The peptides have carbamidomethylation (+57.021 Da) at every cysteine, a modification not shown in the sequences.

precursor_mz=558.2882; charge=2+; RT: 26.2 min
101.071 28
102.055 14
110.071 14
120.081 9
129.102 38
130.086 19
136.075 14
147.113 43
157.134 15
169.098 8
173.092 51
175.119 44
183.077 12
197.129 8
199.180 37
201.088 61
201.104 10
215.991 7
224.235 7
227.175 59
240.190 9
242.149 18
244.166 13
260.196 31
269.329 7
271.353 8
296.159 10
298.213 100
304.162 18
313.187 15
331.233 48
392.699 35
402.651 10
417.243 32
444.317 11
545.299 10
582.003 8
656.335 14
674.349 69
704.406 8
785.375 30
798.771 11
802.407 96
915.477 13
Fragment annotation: 101.071 (Imm-Q) | 102.055 (a1) | 173.092 (a2) | 175.119 (y1) | 183.077 (b2-H2O) | 201.088 (b2) | 242.149 (internal-IQ) | 296.159 (b3-H2O) | 304.162 (y2) | 313.187 (internal-AIQ) | 392.699 (y6-H2O 2+) | 417.243 (y3) | 545.299 (y4) | 656.335 (y5-H2O) | 674.349 (y5) | 785.375 (y6-NH3) | 802.407 (y6) | 915.477 (y7)
Call: EAIQEQLER, 0.99
Calculated mass: 1114.5619 Da | Cleavages seen: 7 of 8 | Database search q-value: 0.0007 | Measured neutral mass: 1114.562 Da

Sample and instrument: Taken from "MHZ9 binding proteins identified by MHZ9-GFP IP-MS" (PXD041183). Sample organism: Oryza sativa. Experimental condition: material: etiolated seedlings; treatment: ethylene; dose: 10 μL/L; time: 8 h ethylene, 2-day-old seedlings; extract: GFP-Trap immunoprecipitation. Proteins were digested with trypsin. Spectra were acquired on Q Exactive.